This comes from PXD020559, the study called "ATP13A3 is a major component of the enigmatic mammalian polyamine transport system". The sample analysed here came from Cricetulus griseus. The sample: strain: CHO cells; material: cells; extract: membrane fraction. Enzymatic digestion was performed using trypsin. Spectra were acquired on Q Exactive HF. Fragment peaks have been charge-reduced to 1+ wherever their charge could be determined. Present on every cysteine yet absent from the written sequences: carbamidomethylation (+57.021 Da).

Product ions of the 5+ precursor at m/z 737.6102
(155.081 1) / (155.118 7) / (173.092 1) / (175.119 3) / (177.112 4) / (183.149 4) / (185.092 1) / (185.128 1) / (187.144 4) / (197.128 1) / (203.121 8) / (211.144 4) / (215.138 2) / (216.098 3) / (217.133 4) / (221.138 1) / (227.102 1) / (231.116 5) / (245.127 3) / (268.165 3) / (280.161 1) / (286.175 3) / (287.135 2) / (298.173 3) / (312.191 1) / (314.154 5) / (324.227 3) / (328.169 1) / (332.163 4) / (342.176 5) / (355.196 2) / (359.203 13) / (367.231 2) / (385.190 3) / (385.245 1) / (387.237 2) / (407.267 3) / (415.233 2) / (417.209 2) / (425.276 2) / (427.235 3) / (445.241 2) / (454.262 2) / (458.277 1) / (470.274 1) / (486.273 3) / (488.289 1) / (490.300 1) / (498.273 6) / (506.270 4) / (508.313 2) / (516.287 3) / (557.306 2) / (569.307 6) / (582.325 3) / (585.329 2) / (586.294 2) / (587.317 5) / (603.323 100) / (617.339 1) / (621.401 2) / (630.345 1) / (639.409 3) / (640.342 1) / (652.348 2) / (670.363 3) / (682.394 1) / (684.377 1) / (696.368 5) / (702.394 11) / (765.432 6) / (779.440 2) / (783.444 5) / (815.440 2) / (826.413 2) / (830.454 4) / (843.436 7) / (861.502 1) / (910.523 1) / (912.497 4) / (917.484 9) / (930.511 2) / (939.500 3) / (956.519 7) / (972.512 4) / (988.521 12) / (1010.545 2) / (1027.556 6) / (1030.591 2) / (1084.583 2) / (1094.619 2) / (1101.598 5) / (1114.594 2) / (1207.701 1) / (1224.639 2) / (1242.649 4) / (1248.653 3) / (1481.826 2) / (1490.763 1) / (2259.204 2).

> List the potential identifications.
- VMTIAPGLFATPLLTTLPEKVQNFLASQVPFPSR, probability 99%

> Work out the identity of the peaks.
155.081 = internal-PG; 173.092 = internal-AT; 175.119 = y1; 183.149 = internal-PL-CO; 185.092 = internal-PS; 185.128 = internal-IA; 187.144 = internal-TI-CO; 197.128 = internal-VP; 203.121 = a2; 211.144 = internal-PL; 215.138 = internal-TI; 216.098 = internal-SQ; 227.102 = internal-PE; 231.116 = b2; 245.127 = y2-NH3; 268.165 = internal-PGL; 286.175 = internal-TIA; 287.135 = internal-ASQ; 312.191 = internal-TPL; 314.154 = b3-H2O; 324.227 = internal-PLL; 332.163 = b3; 342.176 = y3-NH3; 355.196 = internal-PEK; 359.203 = y3; 415.233 = internal-PGLF; 417.209 = internal-FATP; 425.276 = internal-TPLL; 427.235 = b4-H2O; 445.241 = b4; 454.262 = internal-PEKV; 470.274 = internal-KVQN; 486.273 = internal-PGLFA; 488.289 = a5; 498.273 = b5-H2O; 506.270 = y4; 516.287 = b5; 582.325 = internal-PEKVQ; 586.294 = y5-NH3; 587.317 = internal-PGLFAT; 603.323 = y5; 639.409 = internal-PLLTTL; 652.348 = b7-H2O; 670.363 = b7; 684.377 = y6-H2O; 696.368 = internal-PEKVQN; 702.394 = y6; 765.432 = b8-H2O; 783.444 = b8; 830.454 = y7; 912.497 = b9-H2O; 917.484 = y8; 930.511 = b9; 972.512 = y17²⁺; 988.521 = y9; 1084.583 = b11-H2O; 1101.598 = y10; 1248.653 = y11; 1490.763 = y13; 2259.204 = y20

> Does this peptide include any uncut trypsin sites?
It contains 1, located after K20.

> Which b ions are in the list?
b2, b3, b4, b5, b7, b8 and b9.

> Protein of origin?
3-hydroxyacyl-CoA dehydrogenase type-2 (H671_xg20529, A0A061HXL9), residues 205 to 238 (shared; other genes: 1).

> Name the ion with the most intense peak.
m/z 603.323: y5, the last 5 residues (PFPSR), charge 1+.